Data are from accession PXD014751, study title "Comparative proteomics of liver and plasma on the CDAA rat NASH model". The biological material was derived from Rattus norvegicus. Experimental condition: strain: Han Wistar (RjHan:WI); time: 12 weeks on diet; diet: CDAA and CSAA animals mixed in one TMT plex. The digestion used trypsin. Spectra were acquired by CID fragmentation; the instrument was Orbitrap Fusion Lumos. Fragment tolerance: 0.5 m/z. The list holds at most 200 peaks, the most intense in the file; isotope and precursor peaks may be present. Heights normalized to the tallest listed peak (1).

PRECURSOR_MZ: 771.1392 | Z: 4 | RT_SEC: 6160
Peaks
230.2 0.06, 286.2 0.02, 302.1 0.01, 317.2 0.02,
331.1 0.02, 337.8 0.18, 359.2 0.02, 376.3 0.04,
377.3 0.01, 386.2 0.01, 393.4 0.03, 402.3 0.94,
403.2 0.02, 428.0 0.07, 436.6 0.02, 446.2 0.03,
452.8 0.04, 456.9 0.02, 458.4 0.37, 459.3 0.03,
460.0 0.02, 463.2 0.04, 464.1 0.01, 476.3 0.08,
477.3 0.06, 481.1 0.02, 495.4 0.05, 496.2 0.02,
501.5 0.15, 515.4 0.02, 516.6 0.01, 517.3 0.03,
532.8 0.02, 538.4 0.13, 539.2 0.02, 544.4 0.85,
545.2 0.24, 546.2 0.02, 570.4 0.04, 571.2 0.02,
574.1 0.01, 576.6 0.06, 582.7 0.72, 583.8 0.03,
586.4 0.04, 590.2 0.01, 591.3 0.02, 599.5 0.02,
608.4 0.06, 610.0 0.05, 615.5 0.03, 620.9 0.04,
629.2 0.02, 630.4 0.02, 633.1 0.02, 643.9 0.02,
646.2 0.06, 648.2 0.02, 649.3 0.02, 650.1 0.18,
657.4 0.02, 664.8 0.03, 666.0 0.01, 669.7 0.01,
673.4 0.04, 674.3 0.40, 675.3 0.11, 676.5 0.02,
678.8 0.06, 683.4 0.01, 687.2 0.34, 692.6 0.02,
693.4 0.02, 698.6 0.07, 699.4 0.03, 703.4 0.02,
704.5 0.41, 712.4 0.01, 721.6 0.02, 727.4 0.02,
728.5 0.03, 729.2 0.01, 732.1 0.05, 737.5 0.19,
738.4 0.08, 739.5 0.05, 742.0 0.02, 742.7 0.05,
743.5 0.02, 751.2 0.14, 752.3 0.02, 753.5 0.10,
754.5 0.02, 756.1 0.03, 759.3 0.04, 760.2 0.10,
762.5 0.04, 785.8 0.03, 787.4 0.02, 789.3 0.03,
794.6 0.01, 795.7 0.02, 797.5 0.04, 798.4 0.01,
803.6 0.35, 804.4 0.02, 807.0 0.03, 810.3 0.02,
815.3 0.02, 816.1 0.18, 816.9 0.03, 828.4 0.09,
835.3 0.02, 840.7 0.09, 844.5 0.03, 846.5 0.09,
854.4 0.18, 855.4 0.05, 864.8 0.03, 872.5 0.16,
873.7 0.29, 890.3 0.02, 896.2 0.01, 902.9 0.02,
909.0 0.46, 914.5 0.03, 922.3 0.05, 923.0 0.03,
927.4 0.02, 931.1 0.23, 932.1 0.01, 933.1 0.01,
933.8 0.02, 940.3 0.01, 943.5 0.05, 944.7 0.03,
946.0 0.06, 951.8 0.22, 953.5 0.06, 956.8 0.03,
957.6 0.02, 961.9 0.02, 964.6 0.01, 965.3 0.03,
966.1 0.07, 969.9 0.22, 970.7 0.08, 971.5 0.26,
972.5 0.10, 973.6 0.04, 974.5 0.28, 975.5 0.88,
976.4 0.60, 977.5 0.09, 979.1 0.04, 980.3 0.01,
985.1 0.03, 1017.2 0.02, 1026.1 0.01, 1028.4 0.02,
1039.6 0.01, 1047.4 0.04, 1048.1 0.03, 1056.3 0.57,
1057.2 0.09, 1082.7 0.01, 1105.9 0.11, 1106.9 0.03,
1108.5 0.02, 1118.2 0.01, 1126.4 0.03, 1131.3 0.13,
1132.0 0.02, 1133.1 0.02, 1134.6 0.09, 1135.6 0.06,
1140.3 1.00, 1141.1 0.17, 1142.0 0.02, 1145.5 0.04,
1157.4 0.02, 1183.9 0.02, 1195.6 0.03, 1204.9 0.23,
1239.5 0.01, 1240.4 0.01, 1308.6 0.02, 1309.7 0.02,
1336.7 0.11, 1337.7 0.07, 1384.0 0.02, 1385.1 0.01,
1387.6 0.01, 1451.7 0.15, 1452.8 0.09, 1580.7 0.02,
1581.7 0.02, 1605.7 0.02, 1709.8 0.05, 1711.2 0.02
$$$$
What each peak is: y4++ or b4++ = 337.8, y1 = 376.3, y1 iso1 = 377.3, y5++ = 402.3, a3 = 517.3, y10+++ = 544.4, b3 = 545.2, b3 iso1 = 546.2, y11+++ = 582.7, y13+++ = 650.1, y4 or b4 = 674.3, y8++ = 687.2, y14+++ = 704.5, y15+++ = 737.5, y5 = 803.6, y5 iso1 = 804.4, y10++ = 816.1, b13-H2O++ or y18+++ = 846.5, b6-H2O = 854.4, b6 = 872.5, y11++ = 873.7, y12++ = 931.1, b7-H2O = 953.5, b7 = 971.5, b7 iso1 = 972.5, y13++ = 974.5, y14++ = 1056.3, y15++ = 1105.9, b8 = 1134.6, b8 iso1 = 1135.6, b16++ = 1140.3, y17++ or b17++ = 1204.9, b10 = 1336.7, b10 iso1 = 1337.7, b11 = 1451.7, b11 iso1 = 1452.8, b13 = 1709.8
Candidate peptides:
1. [TMT6plex]-EGEEPTVYSDDEEPK[TMT6plex]DEAARK[TMT6plex] (confident)
Chemical formula: C123[13C]12H212N29[15N]3O49
Precursor error: -3.8 ppm
Explained intensity: 53%
Protein: Membrane-associated progesterone receptor component 1 (Pgrmc1, P70580)
Protein positions: 173-193
Species: Rattus norvegicus
Measured neutral mass: 3080.528 Da